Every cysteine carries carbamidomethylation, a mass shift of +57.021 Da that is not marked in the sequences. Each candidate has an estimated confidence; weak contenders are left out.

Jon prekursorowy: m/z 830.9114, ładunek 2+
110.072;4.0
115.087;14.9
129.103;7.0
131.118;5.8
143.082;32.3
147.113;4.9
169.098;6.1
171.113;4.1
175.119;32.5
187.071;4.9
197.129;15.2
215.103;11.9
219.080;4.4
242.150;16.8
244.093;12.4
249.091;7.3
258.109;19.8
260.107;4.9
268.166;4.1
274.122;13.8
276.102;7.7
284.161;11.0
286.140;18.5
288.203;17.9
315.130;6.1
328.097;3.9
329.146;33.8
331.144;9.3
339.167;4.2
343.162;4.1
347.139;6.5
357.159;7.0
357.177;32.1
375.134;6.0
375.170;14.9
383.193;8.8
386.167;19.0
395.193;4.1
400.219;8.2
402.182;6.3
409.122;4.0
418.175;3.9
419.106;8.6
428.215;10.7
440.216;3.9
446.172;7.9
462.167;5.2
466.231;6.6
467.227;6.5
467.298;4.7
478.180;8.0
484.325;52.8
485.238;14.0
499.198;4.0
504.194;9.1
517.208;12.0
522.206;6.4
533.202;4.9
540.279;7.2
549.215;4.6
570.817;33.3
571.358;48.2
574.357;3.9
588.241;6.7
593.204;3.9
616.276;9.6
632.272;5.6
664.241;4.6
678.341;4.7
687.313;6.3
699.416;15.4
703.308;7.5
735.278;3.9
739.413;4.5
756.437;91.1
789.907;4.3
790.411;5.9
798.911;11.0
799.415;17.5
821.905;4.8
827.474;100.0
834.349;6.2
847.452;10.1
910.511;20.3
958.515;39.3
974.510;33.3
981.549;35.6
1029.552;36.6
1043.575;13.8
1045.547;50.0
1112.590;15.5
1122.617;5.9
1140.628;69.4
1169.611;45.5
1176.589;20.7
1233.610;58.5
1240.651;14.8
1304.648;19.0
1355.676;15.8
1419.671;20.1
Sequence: AAVDAGM(ox)AMAGQSPVLR, 65% / AAVDAGMAM(ox)AGQSPVLR, 30%
The fragments leave the site open.
Organism: Homo sapiens | Measured neutral mass: 1659.808 Da
Fragment assignments, assuming the first: 115.087 (a2) | 143.082 (b2) | 171.113 (internal AV) | 175.119 (y1) | 187.071 (internal DA) | 197.129 (internal PV) | 215.103 (internal VD) | 219.080 (internal M(ox)A) | 242.150 (b3) | 244.093 (internal DAG) | 260.107 (internal MAG) | 274.122 (internal AMA) | 276.102 (internal AGM(ox)) | 284.161 (internal SPV) | 286.140 (internal AVD) | 288.203 (y2) | 331.144 (internal AMAG) | 339.167 (b4-H2O) | 343.162 (internal VDAG) | 347.139 (internal AGM(ox)A) | 357.177 (b4) | 400.219 (a5) | 428.215 (b5) | 467.227 (b6-H2O) | 467.298 (y4-NH3) | 484.325 (y4) | 485.238 (b6) | 571.358 (y5) | 632.272 (b7) | 699.416 (y6) | 703.308 (b8) | 739.413 (y7-NH3) | 756.437 (y7) | 798.911 (parent-CH4SO^2) | 799.415 (parent-CH4SO^2 isotope) | 821.905 (parent-H2O^2) | 827.474 (y8) | 834.349 (b9) | 958.515 (y9) | 1029.552 (y10) | 1112.590 (y11-CH4SO) | 1169.611 (y12-CH4SO) | 1176.589 (y11) | 1233.610 (y12) | 1240.651 (y13-CH4SO) | 1304.648 (y13) | 1355.676 (y14-CH4SO) | 1419.671 (y14)

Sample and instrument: Organism: Homo sapiens. The data were collected using HCD fragmentation.